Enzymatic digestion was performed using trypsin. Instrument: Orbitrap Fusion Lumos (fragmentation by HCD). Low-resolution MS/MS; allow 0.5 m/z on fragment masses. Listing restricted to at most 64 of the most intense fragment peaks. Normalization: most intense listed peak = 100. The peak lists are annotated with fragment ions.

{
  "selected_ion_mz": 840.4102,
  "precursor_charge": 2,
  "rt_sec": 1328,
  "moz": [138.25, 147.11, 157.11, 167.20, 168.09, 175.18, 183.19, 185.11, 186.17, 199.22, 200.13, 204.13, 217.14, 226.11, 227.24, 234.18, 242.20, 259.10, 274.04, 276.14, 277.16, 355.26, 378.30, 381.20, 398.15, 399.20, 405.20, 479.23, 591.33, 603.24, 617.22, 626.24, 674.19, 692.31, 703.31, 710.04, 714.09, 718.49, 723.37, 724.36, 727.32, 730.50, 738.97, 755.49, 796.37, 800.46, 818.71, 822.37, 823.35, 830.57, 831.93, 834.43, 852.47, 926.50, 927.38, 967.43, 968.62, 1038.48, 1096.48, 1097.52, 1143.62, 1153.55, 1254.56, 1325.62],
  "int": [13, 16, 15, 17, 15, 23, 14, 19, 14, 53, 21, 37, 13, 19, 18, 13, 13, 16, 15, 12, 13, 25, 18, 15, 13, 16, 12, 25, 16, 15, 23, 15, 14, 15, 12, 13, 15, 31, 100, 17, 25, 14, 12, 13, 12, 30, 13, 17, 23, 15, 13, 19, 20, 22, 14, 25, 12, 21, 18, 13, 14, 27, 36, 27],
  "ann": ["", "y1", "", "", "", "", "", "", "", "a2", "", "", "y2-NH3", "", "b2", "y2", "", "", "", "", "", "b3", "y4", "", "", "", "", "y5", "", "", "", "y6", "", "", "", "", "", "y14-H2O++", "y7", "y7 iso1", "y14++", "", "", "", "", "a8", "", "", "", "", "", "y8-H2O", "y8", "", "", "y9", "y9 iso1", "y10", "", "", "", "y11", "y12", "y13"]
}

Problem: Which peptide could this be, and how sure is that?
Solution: IIQATDADEPFTGSSK (confidence 0.99)

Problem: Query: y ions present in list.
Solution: y1, y2, y4, y5, y6, y7, y8, y9, y10, y11, y12, y13 and y14.

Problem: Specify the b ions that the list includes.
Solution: b2 and b3.

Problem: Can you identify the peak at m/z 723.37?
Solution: m/z 723.37 = y7; the last 7 residues (PFTGSSK), charge 1+.